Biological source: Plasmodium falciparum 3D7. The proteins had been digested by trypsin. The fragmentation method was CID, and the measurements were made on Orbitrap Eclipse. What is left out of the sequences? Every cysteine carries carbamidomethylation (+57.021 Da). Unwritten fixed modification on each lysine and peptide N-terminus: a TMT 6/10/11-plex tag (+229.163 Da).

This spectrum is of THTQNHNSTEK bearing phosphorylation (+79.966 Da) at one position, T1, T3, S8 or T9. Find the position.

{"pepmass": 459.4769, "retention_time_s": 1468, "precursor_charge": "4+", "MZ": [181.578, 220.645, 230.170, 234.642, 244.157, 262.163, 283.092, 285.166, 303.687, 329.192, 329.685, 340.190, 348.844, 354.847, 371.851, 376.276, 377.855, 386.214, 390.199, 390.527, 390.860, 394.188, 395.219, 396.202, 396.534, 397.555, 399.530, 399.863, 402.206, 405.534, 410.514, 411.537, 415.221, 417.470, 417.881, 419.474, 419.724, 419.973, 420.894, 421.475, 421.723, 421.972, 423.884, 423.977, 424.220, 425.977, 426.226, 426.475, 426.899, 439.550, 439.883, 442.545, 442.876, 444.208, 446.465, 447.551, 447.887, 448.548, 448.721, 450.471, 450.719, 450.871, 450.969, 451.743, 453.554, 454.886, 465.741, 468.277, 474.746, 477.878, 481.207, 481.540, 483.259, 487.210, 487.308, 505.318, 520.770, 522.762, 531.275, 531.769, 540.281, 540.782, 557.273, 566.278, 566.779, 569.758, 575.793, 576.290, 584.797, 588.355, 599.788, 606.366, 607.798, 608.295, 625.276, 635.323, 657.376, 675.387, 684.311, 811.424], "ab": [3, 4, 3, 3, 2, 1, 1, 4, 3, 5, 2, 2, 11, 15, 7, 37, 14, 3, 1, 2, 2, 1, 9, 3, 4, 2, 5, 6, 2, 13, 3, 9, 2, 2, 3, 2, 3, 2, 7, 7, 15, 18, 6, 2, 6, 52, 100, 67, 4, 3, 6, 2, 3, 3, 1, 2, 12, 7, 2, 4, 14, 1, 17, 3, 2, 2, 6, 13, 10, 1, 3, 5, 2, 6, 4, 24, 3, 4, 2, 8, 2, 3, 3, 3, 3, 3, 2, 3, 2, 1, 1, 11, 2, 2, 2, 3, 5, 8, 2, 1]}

y3++ at 303.687, b8+++ at 410.514 and y3 at 606.366 will fit S8 but will not fit T9. S8 fits b7+++ at 354.847, b6++ at 474.746 and b7++ at 531.769; the alternative, T3, fails to. Ion evidence (b7+++ at 354.847, b2 at 468.277 and b6++ at 474.746) fits S8, not T1. Modification site S8, peptide THTQNHNS(+79.97)TEK.

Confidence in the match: 99%
Fragment assignments: {"376.276": "y1", "505.318": "y2", "354.847": "b7+++", "468.277": "b2", "606.366": "y3", "474.746": "b6++", "395.219": "y5-H3PO4++", "531.769": "b7++", "675.387": "y4-H3PO4", "487.210": "b10+++", "465.741": "b6-H2O++", "285.166": "b3++", "487.308": "y2-H2O", "522.762": "b7-H2O++", "566.779": "b8-H3PO4++ isotope", "230.170": "cleaved tag", "520.770": "y7-H3PO4++", "234.642": "b2++", "566.278": "b8-H3PO4++", "444.208": "y5++", "303.687": "y3++", "410.514": "b8+++", "635.323": "y9-H3PO4++", "569.758": "y7++", "244.157": "y2-H2O++", "340.190": "b4-H2O++", "625.276": "y8-NH3++", "684.311": "y9++", "584.797": "y8-H3PO4++", "811.424": "b5", "588.355": "y3-H2O"}